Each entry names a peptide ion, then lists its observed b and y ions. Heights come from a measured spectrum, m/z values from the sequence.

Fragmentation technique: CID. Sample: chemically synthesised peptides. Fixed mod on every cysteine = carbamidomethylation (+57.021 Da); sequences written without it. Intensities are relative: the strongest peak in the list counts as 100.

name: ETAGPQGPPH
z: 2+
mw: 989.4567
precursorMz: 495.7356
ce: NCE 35
mz: [156.0768, 231.0975, 253.1295, 302.1347, 316.6612, 345.1719, 350.1823, 359.1561, 380.6905, 407.2037, 431.2143, 456.2089, 535.2623, 584.2675, 632.3151, 641.2889, 689.3365, 760.3737]
intensity: [3, 2, 3, 2, 26, 21, 48, 4, 34, 100, 4, 7, 2, 7, 18, 5, 16, 10]
assignment: ["y1", "b2", "y2", "b3", "y6²⁺", "y7²⁺", "y3", "b4", "y8²⁺", "y4", "y9²⁺", "b5", "y5", "b6", "y6", "b7", "y7", "y8"]

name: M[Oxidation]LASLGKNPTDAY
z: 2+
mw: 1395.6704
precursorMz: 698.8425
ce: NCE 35
mz: [253.1183, 261.1267, 332.1638, 359.2018, 368.1452, 404.6954, 416.2233, 419.1959, 433.2061, 469.1929, 489.7482, 515.2735, 532.2800, 533.2642, 566.2457, 568.7828, 572.7870, 589.3014, 608.3055, 625.3248, 680.2886, 717.3964, 808.3835, 831.4393, 865.4050, 928.4921, 978.4891, 1029.5398, 1065.5211, 1136.5582, 1144.5667, 1215.6038, 1249.6423]
intensity: [7, 18, 19, 3, 5, 1, 3, 16, 1, 4, 5, 10, 24, 11, 41, 8, 79, 12, 100, 11, 68, 14, 10, 46, 67, 5, 21, 15, 34, 14, 21, 4, 1]
assignment: ["y2", "b2", "b3", "b7²⁺", "y3", "y7²⁺", "b8²⁺", "b4", "y8²⁺", "y4", "y9²⁺", "b10²⁺", "b5", "y10²⁺", "y5", "y11²⁺", "b11²⁺", "b6", "b12²⁺", "y12²⁺", "y6", "b7", "y7", "b8", "y8", "b9", "y9", "b10", "y10", "y11", "b11", "b12", "y12"]

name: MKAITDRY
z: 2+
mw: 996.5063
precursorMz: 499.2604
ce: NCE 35
mz: [182.0812, 260.1427, 331.1798, 338.1823, 408.7234, 433.7402, 444.2639, 453.2092, 545.3116, 554.2569, 660.3385, 667.3409, 738.3781, 816.4396, 866.4730]
intensity: [6, 22, 12, 9, 9, 21, 11, 5, 1, 31, 4, 31, 100, 5, 4]
assignment: ["y1", "b2", "b3", "y2", "b7²⁺", "y7²⁺", "b4", "y3", "b5", "y4", "b6", "y5", "y6", "b7", "y7"]

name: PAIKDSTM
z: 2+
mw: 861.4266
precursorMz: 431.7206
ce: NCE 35
mz: [150.0583, 169.0972, 251.1060, 263.1552, 282.1812, 338.1380, 357.1951, 383.1942, 410.2762, 525.3031, 581.2599, 612.3351, 694.3440, 713.3828, 765.3811]
intensity: [21, 35, 7, 6, 10, 4, 12, 3, 35, 11, 31, 7, 100, 47, 40]
assignment: ["y1", "b2", "y2", "b5²⁺", "b3", "y3", "b7²⁺", "y7²⁺", "b4", "b5", "y5", "b6", "y6", "b7", "y7"]

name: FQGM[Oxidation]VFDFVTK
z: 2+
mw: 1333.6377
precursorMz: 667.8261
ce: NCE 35
mz: [248.1605, 276.1343, 333.1557, 347.2289, 480.1911, 494.2973, 579.2595, 609.3243, 726.3279, 756.3926, 841.3549, 855.4611, 988.4233, 1002.4965, 1059.5179, 1087.4917, 1188.5394]
intensity: [5, 23, 5, 4, 6, 15, 7, 12, 3, 31, 9, 18, 2, 6, 100, 5, 3]
assignment: ["y2", "b2", "b3", "y3", "b4", "y4", "b5", "y5", "b6", "y6", "b7", "y7", "b8", "y8", "y9", "b9", "b10"]

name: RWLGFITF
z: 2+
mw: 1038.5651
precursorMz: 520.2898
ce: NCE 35
mz: [166.0863, 267.1339, 343.1877, 380.2180, 387.2265, 437.7503, 456.2718, 513.2932, 527.2864, 584.3079, 660.3616, 697.3920, 773.4457, 874.4934]
intensity: [30, 51, 3, 27, 5, 100, 12, 4, 2, 4, 39, 5, 74, 66]
assignment: ["y1", "y2", "b2", "y3", "b6²⁺", "b7²⁺", "b3", "b4", "y4", "y5", "b5", "y6", "b6", "b7"]

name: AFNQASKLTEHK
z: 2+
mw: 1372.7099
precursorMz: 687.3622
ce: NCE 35
mz: [219.1128, 284.1717, 333.1557, 413.2143, 461.2143, 514.2620, 521.2880, 532.2514, 578.3094, 614.3094, 619.2834, 627.3461, 651.8437, 747.3784, 755.4410, 842.4730, 860.4625, 913.5101, 961.5101, 1041.5687, 1090.5527, 1155.6117, 1227.6117]
intensity: [6, 33, 11, 11, 17, 61, 6, 28, 67, 94, 11, 44, 17, 11, 28, 100, 39, 67, 17, 17, 94, 11, 33]
assignment: ["b2", "y2", "b3", "y3", "b4", "y4", "y9²⁺", "b5", "y10²⁺", "b11²⁺", "b6", "y5", "y11²⁺", "b7", "y6", "y7", "b8", "y8", "b9", "y9", "b10", "y10", "b11"]

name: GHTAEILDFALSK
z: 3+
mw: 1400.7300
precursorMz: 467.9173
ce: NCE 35
mz: [147.1128, 234.1448, 283.1708, 296.1353, 305.1532, 340.6843, 347.2289, 361.6952, 367.1725, 397.2263, 418.2660, 419.2087, 453.7684, 492.7429, 496.2150, 528.2615, 553.8082, 565.3344, 584.8035, 609.2991, 628.3195, 672.8615, 680.3614, 722.3832, 793.4454, 837.4101, 1055.5156]
intensity: [2, 9, 4, 2, 9, 13, 30, 74, 4, 52, 15, 31, 10, 11, 12, 15, 2, 26, 10, 69, 8, 1, 100, 9, 11, 4, 1]
assignment: ["y1", "y2", "y5²⁺", "b3", "b6²⁺", "y6²⁺", "y3", "b7²⁺", "b4", "y7²⁺", "y4", "b8²⁺", "y8²⁺", "b9²⁺", "b5", "b10²⁺", "y10²⁺", "y5", "b11²⁺", "b6", "b12²⁺", "y12²⁺", "y6", "b7", "y7", "b8", "b10"]